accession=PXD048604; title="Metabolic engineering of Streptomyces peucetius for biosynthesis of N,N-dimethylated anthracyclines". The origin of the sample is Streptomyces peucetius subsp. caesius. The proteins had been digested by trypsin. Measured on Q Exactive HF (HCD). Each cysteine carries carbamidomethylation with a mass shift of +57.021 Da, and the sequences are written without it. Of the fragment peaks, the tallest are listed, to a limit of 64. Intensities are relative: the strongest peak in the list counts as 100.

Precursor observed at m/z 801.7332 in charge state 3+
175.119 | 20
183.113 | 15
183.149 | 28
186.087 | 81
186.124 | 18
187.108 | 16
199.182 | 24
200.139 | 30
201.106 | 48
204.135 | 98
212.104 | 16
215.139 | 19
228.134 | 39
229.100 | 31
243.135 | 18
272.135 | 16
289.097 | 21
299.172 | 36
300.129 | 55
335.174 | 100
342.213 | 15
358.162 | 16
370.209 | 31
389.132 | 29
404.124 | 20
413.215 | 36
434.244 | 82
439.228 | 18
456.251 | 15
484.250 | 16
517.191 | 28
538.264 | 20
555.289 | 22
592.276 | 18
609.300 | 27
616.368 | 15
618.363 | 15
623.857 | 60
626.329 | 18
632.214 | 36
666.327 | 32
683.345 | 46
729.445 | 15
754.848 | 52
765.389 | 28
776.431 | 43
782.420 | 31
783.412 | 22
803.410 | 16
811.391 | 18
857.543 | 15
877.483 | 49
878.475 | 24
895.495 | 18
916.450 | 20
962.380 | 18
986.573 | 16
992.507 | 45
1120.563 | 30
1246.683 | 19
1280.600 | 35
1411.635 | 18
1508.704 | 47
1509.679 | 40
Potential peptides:
* NANIAAAGVLPMCQDTGTAIVMGK (confident)
PTMs: only the fixed ones | Calculated monoisotopic mass: 2402.1756 Da | Error: +0.9 ppm | Share of listed intensity explained: 79% | Backbone bonds with an ion: 19 of 23 | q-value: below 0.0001 | Taxon: Streptomyces peucetius
Matched peaks:
- 335.174: y3
- 204.135: y2
- 434.244: y4
- 186.087: b2
- 300.129: b3
- 754.848: y14++
- 877.483: y9
- 201.106: internal PM-CO
- 1508.704: y14
- 683.345: b8
- 992.507: y10
- 776.431: y8
- 1509.679: b15-NH3
- 228.134: internal NI
- 299.172: internal ANI
- 413.215: b4
- 632.214: internal PMCQD
- 1280.600: y12
- 666.327: b8-NH3
- 370.209: internal ANIA
- 229.100: internal PM
- 782.420: b9
- 1120.563: y11
- 200.139: internal NI-CO
- 389.132: internal PMC
- 517.191: internal PMCQ
- 765.389: b9-NH3
- 609.300: b7-NH3
- 878.475: b10-NH3
- 555.289: b6
- 289.097: internal CQ
- 404.124: internal CQD
- 538.264: b6-NH3
- 916.450: y18-NH3++
- 1411.635: y13
- 186.124: y2-H2O
- 626.329: b7
- 895.495: b10
- 811.391: y15++
- 187.108: y2-NH3
- 272.135: a3
- 484.250: b5
- 618.363: y6